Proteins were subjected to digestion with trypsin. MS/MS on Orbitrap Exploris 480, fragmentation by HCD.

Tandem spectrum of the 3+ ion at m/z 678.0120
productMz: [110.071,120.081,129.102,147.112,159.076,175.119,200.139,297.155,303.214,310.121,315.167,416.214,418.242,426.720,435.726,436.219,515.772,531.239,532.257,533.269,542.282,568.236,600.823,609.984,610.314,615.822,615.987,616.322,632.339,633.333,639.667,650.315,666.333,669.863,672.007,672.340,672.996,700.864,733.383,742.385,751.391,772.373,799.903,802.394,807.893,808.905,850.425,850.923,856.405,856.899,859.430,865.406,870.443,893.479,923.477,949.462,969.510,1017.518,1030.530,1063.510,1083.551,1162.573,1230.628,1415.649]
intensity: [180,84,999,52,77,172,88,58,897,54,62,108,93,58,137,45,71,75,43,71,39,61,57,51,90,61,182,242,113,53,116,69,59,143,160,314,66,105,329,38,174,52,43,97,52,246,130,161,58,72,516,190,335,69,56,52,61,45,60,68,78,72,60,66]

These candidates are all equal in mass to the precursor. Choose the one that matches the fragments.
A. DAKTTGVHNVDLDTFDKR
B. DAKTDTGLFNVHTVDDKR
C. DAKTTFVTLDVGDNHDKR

Option: B; peptide: DAKTDTGLFNVHTVDDKR. How many b and y ions does each candidate match? 10 for A, 28 for B and 10 for C.

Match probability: 0.99
Explained peaks: 175.12 [y1+ +R]; 303.21 [y2+ +K]; 418.24 [y3+ +D]; 533.27 [y4+ +D]; 632.34 [y5+ +V]; 733.38 [y6+ +T]; 870.44 [y7+ +H]; 435.73 [y7++]; 969.51 [y8+ +V]; 1083.55 [y9+ +N]; 542.28 [y9++]; 1230.63 [y10+ +F]; 700.86 [y12++ +GL]; 751.39 [y13++ +T]; 808.91 [y14++ +D]; 859.43 [y15++ +T]; 923.48 [y16++ +K]; 615.99 [y16+++]; 639.67 [y17+++ +A]; 315.17 [b3+ +DAK]; 416.21 [b4+ +T]; 531.24 [b5+ +D]; 802.39 [b8+ +TGL]; 949.46 [b9+ +F]; 1063.51 [b10+ +N]; 532.26 [b10++]; 1162.57 [b11+ +V]; 650.32 [b12++ +H]; 807.89 [b15++ +TVD]; 865.41 [b16++ +D]; 426.72 [y7-H2O++]; 742.39 [y13-H2O++]; 799.90 [y14-H2O++]; 850.43 [y15-H2O++]; 850.92 [y15-NH3++]; 297.16 [b3-H2O+]; 856.41 [b16-H2O++]; 856.90 [b16-NH3++]; 159.08 [a2+]; 672.01 [prec-H2O+++]; 672.34 [prec-NH3+++]; 200.14 [int(AK)]; 110.07 [Imm-H]; 120.08 [Imm-F]; 616.32 [y16+++ isotope]